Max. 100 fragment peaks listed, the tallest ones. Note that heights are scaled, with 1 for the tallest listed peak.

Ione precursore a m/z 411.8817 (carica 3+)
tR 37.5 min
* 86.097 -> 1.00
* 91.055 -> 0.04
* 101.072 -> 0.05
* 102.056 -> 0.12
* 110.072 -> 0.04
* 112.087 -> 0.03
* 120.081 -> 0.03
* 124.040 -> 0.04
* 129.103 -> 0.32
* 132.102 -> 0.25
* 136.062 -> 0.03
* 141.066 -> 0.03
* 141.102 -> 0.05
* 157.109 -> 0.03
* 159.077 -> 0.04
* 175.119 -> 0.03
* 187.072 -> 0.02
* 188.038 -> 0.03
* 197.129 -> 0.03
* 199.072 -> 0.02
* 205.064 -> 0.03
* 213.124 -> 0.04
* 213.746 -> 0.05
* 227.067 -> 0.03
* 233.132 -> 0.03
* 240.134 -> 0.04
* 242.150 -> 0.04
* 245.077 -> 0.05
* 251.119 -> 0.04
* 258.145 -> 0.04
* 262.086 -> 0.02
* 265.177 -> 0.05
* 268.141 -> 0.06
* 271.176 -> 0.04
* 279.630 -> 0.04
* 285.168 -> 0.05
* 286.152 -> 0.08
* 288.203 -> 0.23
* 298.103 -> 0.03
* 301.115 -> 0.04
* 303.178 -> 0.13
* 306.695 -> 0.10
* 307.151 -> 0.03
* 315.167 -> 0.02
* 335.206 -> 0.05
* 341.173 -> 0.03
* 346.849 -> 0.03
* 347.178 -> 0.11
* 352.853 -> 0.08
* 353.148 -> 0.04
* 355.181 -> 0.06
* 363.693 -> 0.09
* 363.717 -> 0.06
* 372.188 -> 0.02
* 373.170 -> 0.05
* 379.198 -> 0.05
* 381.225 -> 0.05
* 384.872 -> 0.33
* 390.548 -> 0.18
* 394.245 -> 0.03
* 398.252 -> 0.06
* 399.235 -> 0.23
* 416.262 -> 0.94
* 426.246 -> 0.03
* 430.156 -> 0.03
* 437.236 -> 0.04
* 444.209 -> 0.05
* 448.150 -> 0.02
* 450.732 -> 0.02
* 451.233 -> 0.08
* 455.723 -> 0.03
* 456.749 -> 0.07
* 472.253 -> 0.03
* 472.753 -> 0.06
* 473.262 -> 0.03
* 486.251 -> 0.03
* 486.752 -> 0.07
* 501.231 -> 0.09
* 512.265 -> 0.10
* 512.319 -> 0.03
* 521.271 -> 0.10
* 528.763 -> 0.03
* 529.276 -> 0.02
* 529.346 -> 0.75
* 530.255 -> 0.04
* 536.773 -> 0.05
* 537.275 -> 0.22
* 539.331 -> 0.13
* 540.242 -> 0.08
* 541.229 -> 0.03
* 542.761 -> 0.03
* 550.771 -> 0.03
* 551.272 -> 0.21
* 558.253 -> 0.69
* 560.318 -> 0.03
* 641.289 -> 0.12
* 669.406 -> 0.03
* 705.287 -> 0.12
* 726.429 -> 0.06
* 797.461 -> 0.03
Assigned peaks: y1 (132.102) | y2 (288.203) | y3 (416.262) | y4 (529.346) | y4^2 (265.177) | b2 (258.145) | b3 (373.170) | b4 (444.209) | b5 (501.231) | b5^2 (251.119) | b6 (558.253) | b6^2 (279.630) | b7 (705.287) | b7^2 (353.148) | y2-NH3 (271.176) | y3-H2O (398.252) | y3-NH3 (399.235) | y4-NH3 (512.319) | y6-CH4SO (669.406) | y7-CH4SO (726.429) | y8-CH4SO (797.461) | b2-H2O (240.134) | b6-H2O (540.242) | b6-NH3 (541.229) | b7-CH4SO (641.289) | b10-H2O^2 (542.761) | a6 (530.255) | p-CH4SO^3 (390.548) | internal DA-CO (159.077) | internal DA (187.072) | internal GM[Oxidation] (205.064) | internal ED-H2O (227.067) | internal IQ (242.150) | internal ED (245.077) | internal GGM[Oxidation] (262.086) | internal QR (285.168) | internal DAGG (301.115) | imm(L/I) (86.097) | imm(Q) (101.072) | imm(E) (102.056) | imm(R-NH3) (112.087)
Proposed sequence: KEDAGGM[Oxidation]IQRL
Confidence: very strong, 99%
Taxon: Homo sapiens
Residues the ladder does not order: K1-E2

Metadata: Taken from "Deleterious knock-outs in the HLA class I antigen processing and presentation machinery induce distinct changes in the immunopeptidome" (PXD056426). This sample is of Homo sapiens origin. The sample: strain: HAP1; material: cultured cells; extract: HLA class I immunopeptides (W6/32 immunoprecipitation). The peptides were analyzed without enzymatic digestion. Tandem mass spectra were obtained on Q Exactive HF by means of HCD fragmentation.